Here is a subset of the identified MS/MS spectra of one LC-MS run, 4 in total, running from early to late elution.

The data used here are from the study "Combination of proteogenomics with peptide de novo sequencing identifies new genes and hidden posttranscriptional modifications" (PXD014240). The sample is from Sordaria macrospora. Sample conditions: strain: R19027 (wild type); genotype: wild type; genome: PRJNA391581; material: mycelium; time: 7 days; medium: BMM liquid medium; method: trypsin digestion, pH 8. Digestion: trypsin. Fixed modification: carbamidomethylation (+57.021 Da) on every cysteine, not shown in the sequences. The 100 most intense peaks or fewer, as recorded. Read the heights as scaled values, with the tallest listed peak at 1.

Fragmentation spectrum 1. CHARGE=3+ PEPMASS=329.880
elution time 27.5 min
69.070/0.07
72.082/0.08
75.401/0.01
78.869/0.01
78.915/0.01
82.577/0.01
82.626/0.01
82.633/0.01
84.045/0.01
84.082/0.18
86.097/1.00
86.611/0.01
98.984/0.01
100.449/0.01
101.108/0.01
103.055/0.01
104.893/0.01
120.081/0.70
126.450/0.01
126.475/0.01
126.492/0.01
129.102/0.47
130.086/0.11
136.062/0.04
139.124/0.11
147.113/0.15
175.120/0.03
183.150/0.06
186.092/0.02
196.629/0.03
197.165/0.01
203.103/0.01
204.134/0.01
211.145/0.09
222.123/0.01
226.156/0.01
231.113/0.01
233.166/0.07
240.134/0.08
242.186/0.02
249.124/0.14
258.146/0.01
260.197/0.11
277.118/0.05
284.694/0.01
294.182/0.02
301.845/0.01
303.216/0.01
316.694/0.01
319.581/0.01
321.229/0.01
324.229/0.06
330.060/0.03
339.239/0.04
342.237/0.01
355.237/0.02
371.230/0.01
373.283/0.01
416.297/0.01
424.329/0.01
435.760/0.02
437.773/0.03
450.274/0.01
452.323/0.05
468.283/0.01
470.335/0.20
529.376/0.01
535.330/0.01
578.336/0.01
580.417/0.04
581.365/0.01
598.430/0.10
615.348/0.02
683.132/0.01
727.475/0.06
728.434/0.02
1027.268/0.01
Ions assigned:
147.113  y1 +K
260.197  y2 +L
373.283  y3 +I
470.335  y4 +P
598.430  y5 +K
727.475  y6 +E
437.773  y7++ +F
615.348  b5
728.434  b6 +I
129.102  y1-H2O
130.086  y1-NH3
242.186  y2-H2O
452.323  y4-H2O
355.237  y6-H2O++
233.166  a2
183.150  internal PI-CO
211.145  internal PI
226.156  internal KP
240.134  internal EK-H2O
249.124  internal FE-CO
258.146  internal EK
277.118  internal FE
324.229  internal PIL
339.239  internal KPI
468.283  internal EKPI
84.045  E-H2O immonium
84.082  K-NH3 immonium
86.097  L/I immonium
101.108  K immonium
120.081  F immonium
Call: IFEKPILK (prob. 99%)

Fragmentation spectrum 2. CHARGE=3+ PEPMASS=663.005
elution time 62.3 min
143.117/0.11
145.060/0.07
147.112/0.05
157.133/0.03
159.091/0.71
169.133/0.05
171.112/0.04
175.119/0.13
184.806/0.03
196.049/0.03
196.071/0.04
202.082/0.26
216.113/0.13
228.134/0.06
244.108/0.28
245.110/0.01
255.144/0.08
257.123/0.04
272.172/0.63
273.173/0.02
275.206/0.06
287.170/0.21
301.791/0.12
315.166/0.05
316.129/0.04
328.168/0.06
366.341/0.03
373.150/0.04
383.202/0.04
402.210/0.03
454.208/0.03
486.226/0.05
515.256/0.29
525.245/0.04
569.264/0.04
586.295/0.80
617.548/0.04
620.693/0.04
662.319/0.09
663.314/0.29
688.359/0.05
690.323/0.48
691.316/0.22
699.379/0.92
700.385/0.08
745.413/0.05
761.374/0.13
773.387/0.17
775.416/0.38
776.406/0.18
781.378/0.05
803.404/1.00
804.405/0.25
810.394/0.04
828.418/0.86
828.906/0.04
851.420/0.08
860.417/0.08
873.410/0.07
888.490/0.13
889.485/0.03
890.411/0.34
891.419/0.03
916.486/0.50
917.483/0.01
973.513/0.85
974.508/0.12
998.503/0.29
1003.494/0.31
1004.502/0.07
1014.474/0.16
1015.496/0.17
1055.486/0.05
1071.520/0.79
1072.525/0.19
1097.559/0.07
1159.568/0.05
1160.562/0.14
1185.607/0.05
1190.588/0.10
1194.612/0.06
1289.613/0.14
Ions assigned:
175.119  y1 +R
272.172  y2 +P
515.256  y4 +NE
586.295  y5 +A
699.379  y6 +L
828.418  y7 +E
1071.520  y9 +GW
690.323  b6
803.404  b7 +I
402.210  b7++
916.486  b8 +L
973.513  b9 +G
255.144  y2-NH3
383.202  y3-H2O
569.264  y5-NH3
888.490  a8
143.117  internal LG-CO
171.112  internal LG
216.113  internal GW-CO
244.108  internal GW
316.129  internal WE
373.150  internal GWE
159.091  W immonium
245.110  internal GW 13C
273.173  y2 13C
700.385  y6 13C
804.405  b7 13C
917.483  b8 13C
974.508  b9 13C
1072.525  y9 13C
Call: YRDSPAILGWELANEPR (prob. 99%)

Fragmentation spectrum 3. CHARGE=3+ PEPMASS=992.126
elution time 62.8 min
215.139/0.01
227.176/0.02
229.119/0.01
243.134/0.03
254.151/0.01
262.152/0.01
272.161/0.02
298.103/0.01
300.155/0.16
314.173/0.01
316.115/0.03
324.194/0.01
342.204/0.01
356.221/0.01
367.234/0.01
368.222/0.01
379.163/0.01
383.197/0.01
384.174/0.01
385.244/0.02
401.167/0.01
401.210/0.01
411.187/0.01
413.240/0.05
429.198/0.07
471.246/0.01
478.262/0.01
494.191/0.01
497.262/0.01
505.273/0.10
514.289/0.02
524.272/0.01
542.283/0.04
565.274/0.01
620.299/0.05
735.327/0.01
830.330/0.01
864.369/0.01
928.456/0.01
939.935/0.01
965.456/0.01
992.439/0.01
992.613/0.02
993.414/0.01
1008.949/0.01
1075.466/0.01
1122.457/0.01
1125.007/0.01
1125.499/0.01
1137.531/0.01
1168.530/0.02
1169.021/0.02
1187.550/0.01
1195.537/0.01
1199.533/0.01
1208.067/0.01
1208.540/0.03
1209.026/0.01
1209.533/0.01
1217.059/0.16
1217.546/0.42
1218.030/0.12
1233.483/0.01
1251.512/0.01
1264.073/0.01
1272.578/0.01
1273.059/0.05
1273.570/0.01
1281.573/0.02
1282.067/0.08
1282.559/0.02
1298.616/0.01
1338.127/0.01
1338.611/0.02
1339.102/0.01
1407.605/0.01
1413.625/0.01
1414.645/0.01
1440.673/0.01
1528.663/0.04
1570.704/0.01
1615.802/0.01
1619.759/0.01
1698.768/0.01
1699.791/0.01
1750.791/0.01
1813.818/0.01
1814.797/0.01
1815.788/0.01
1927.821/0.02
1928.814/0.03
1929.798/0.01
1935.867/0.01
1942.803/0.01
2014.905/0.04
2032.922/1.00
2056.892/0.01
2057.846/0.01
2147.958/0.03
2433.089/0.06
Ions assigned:
262.152  y2 +SR
505.273  y5 +GSV
620.299  y6 +D
735.327  y7 +D
864.369  y8 +E
1122.457  y10 +EE
1407.605  y12 +RE
1619.759  y14 +LV
1750.791  y15 +M
939.935  y16++ +Q
1935.867  y17 +G
2032.922  y18 +P
2147.958  y19 +D
1125.007  y20++ +T
1168.530  y21++ +S
2433.089  y22 +P
1281.573  y23++ +E
300.155  b3 +ADI
413.240  b4 +I
542.283  b5 +E
1233.483  y11-H2O
2014.905  y18-H2O
1208.540  y22-NH3++
1273.059  y23-NH3++
524.272  b5-H2O
272.161  a3
385.244  a4
514.289  a5
215.139  internal IE-CO
227.176  internal II
229.119  internal DI
243.134  internal IE
342.204  internal DII
356.221  internal IIE
401.167  internal PSTD
471.246  internal DIIE
1125.499  y20++ 13C
1273.570  y23-NH3++ 13C
Call: ADIIEPSTDPGQMLVREEEEDDGSVSR (prob. 90%)

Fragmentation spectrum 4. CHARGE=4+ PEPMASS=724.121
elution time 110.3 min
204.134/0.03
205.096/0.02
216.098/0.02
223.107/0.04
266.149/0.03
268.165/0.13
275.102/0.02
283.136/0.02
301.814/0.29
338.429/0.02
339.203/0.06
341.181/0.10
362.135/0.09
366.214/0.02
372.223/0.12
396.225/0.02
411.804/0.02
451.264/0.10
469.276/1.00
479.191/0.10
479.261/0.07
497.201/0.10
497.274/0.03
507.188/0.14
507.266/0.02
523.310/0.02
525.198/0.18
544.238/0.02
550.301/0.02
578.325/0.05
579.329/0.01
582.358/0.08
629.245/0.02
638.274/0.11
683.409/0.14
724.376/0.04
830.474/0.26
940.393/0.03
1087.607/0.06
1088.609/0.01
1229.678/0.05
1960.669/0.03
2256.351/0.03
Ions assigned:
204.134  y2 +GK
372.223  y4 +PA
469.276  y5 +P
582.358  y6 +L
683.409  y7 +T
830.474  y8 +F
1087.607  y11 +GTV
1229.678  y13 +AA
275.102  b2 +(pyro)-QY
362.135  b3 +S
525.198  b4 +Y
638.274  b5 +L
940.393  b8 +SQS
507.188  b4-H2O
497.201  a4
216.098  internal SQ
266.149  internal PPA
268.165  internal APV
339.203  internal APVA
396.225  internal PVAAG
497.274  internal PVAAGT
1088.609  y11 13C
Call: (pyro)-QYSYLSQSSDAALAPVAAGTVFTLPPAGK (prob. 90%)